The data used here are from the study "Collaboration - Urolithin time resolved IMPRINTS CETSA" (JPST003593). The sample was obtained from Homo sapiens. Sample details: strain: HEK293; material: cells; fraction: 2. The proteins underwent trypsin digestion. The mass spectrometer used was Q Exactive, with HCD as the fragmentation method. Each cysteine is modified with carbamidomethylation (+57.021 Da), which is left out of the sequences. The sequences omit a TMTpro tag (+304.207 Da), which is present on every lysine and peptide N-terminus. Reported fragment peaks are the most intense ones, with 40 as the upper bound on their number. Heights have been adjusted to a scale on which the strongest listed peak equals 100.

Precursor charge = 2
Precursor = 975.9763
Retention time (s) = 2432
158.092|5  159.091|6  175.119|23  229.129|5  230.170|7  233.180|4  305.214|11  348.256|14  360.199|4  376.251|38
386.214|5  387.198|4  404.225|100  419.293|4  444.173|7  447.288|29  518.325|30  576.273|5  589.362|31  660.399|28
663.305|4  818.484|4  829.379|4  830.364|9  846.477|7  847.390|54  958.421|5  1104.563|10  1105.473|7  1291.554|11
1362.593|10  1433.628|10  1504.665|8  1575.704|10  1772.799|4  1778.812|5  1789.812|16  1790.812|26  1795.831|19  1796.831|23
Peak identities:
mz,ion
175.119,y1 +R
404.225,y4 +GTA
576.273,y6 +GN(+0.98)
663.305,y7 +S
847.390,y9 +PS
1105.473,y11 +EE
1291.554,y12 +W
1362.593,y13 +A
1433.628,y14 +A
1504.665,y15 +A
1575.704,y16 +A
376.251,b1 +A
447.288,b2 +A
518.325,b3 +A
589.362,b4 +A
660.399,b5 +A
846.477,b6 +W
1104.563,b8 +EE
158.092,y1-NH3
229.129,y2-NH3
386.214,y4-H2O
387.198,y4-NH3
829.379,y9-H2O
830.364,y9-NH3
958.421,y10-H2O
348.256,a1
419.293,a2
818.484,a6
444.173,int. PSSGN(+0.98)
159.091,W immonium
305.214,intact tag
Proposed peptide: AAAAAWEEPSSGN(+0.98)GTAR (prob. 0.99)
Formula: C76[13C]7H128N22[15N]2O30; Theoretical neutral mass: 1949.9404 Da; Mass error: -1.2 ppm; Bond coverage: 11 of 16; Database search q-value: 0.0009; Protein match: Protein RCC2 (RCC2, Q9P258); Protein's organism: Homo sapiens; Observed mass: 1949.938 Da; Residues whose order the peaks leave open: P9-S10, G12-N13, G14-A16